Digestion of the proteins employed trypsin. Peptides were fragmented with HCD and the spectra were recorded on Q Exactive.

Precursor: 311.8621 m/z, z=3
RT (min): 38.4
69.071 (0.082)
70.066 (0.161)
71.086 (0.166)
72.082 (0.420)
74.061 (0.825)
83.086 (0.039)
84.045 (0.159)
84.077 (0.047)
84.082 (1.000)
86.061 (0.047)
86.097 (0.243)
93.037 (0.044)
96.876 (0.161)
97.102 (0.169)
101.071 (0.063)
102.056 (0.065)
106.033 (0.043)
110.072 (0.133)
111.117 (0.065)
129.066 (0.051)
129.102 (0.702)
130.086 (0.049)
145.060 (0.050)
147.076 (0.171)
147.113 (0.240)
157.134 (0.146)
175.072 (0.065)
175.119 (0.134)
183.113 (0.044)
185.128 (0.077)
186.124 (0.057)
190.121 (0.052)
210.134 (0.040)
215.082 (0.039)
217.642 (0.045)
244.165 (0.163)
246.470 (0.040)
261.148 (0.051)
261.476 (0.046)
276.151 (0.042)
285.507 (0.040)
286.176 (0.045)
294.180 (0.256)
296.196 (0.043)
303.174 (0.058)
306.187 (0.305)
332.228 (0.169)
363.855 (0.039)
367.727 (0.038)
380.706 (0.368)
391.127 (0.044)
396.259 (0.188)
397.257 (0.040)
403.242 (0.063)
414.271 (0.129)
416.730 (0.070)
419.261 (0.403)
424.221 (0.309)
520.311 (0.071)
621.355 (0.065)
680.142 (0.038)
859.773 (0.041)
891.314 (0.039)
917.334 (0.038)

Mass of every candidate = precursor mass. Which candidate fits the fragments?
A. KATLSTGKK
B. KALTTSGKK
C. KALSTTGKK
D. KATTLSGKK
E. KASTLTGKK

Choice B (KALTTSGKK). b and y ions matched in the spectrum: 7 for A, 10 for B, 6 for C, 7 for D and 5 for E.

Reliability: 0.99
Peak labels:
147.113	y1
74.061	y1++
332.228	y3
419.261	y4
210.134	y4++
520.311	y5
621.355	y6
367.727	y7++
403.242	y8++
414.271	b4
129.102	y1-H2O
130.086	y1-NH3
183.113	b2-NH3
296.196	b3-NH3
396.259	b4-H2O
306.187	p-NH3+++
286.176	int. ALT
84.082	imm. K-NH3
86.097	imm. L/I